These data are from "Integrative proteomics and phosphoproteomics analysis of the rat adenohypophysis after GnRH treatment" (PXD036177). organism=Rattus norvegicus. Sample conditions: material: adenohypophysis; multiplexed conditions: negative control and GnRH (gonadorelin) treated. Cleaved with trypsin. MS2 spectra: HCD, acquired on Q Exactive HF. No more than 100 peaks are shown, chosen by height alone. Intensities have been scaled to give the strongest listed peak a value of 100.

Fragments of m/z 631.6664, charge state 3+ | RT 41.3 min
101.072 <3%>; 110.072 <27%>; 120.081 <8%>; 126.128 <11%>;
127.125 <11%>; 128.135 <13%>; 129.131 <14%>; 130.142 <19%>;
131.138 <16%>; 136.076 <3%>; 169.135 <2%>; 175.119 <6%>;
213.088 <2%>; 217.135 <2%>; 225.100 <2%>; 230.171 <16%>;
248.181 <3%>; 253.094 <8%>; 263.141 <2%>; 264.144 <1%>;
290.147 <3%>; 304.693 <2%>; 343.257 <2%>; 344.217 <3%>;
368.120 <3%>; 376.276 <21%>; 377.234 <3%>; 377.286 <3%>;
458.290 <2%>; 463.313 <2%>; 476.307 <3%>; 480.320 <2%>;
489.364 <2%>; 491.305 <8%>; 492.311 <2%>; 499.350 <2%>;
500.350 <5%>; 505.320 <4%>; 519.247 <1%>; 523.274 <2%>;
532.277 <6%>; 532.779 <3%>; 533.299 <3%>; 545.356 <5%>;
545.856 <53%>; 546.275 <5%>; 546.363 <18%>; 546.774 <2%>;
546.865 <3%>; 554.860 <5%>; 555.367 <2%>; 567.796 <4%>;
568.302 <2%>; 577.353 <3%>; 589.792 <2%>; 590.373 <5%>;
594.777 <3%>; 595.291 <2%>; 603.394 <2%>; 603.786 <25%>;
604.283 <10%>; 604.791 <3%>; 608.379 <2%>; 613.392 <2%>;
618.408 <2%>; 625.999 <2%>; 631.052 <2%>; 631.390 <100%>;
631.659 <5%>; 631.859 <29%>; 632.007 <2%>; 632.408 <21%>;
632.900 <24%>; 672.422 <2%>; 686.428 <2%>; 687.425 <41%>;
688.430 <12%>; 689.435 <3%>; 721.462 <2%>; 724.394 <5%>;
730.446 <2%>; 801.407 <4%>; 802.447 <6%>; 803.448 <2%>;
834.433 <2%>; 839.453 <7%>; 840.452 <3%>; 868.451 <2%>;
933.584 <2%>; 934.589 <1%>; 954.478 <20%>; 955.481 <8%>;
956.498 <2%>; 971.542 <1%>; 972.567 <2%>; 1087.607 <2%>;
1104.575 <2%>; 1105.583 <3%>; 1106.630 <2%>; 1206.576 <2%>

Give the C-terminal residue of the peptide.
K (lysine).

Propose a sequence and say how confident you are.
{"[TMT6plex]-FVTFDDHDPVDK[TMT6plex]": 0.99}

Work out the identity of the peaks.
| m/z | ion |
|---|---|
| 376.276 | y(1) |
| 491.305 | y(2) |
| 590.373 | y(3) |
| 687.425 | y(4) |
| 344.217 | y(4)^2+ |
| 802.447 | y(5) |
| 377.234 | b(1) |
| 476.307 | b(2) |
| 577.353 | b(3) |
| 839.453 | b(5) |
| 954.478 | b(6) |
| 546.275 | b(7)^2+ |
| 1206.576 | b(8) |
| 603.786 | b(8)^2+ |
| 458.290 | b(2)-H2O |
| 594.777 | b(8)-H2O^2+ |
| 625.999 | parent-NH3^3+ |
| 213.088 | int. DP |
| 225.100 | int. DH-CO |
| 253.094 | int. DH |
| 368.120 | int. DDH |
| 110.072 | imm. H |
| 120.081 | imm. F |
| 230.171 | intact tag |
| 126.128 | tag reporter |
| 127.125 | tag reporter |
| 128.135 | tag reporter |
| 129.131 | tag reporter |
| 130.142 | tag reporter |
| 131.138 | tag reporter |
| 492.311 | y(2) M+1 |
| 546.774 | b(7)^2+ M+1 |
| 604.283 | b(8)^2+ M+1 |
| 604.791 | b(8)^2+ M+2 |
| 688.430 | y(4) M+1 |
| 689.435 | y(4) M+2 |
| 803.448 | y(5) M+1 |
| 840.452 | b(5) M+1 |
| 955.481 | b(6) M+1 |

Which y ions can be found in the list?
y1, y2, y3, y4 and y5.

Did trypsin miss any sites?
None.

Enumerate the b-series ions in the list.
b1, b2, b3, b5, b6, b7 and b8.